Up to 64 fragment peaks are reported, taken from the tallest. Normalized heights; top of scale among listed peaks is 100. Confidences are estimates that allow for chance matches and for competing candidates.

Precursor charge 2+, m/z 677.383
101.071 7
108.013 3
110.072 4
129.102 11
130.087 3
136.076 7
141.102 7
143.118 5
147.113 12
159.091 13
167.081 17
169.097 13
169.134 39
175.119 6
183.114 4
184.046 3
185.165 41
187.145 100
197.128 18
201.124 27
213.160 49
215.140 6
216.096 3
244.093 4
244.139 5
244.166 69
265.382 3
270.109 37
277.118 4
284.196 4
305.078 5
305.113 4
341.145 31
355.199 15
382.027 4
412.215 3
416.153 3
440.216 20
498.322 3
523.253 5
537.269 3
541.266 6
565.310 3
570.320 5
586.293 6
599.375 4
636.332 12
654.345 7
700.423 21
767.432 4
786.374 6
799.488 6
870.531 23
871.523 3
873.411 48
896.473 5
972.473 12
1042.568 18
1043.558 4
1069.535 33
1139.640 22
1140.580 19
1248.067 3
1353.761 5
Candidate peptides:
1. TLPD[Carbamidomethyl]AVTIIEPK, good, 90%
Mods: carbamidomethylation on D4; Explained intensity: 46%; Bonds covered: 8 of 11; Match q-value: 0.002; Protein: 40S ribosomal protein S3 (SMACR_01921, A0A8S8ZF38); Protein positions: 206-217
Explained peaks:
129.102	y(1)-18
130.087	y(1)-17
147.113	y(1)
187.145	a(2)
197.128	b(2)-18
215.140	b(2)
244.166	y(2)
284.196	a(3)
341.145	PD[Carbamidomethyl]A internal
355.199	y(3)-18
440.216	PD[Carbamidomethyl]AV internal
537.269	b(5)-18
570.320	y(10)^2
599.375	y(5)
636.332	b(6)-18
654.345	b(6)
700.423	y(6)
799.488	y(7)
870.531	y(8)
1042.568	y(9)
1139.640	y(10)
1353.761	precursor

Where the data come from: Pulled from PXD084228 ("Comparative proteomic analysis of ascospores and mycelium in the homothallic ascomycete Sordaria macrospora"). The analysed material came from Sordaria macrospora. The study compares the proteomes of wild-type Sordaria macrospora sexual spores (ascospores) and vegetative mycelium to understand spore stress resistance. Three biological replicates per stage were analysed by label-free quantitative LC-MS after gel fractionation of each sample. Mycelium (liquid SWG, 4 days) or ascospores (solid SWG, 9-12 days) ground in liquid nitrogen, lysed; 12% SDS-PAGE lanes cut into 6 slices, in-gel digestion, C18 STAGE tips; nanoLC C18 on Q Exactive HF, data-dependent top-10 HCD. Experimental condition: genotype: wild type; medium: SWG medium. The protein sample was treated with trypsin for digestion. Setup: Q Exactive HF, HCD.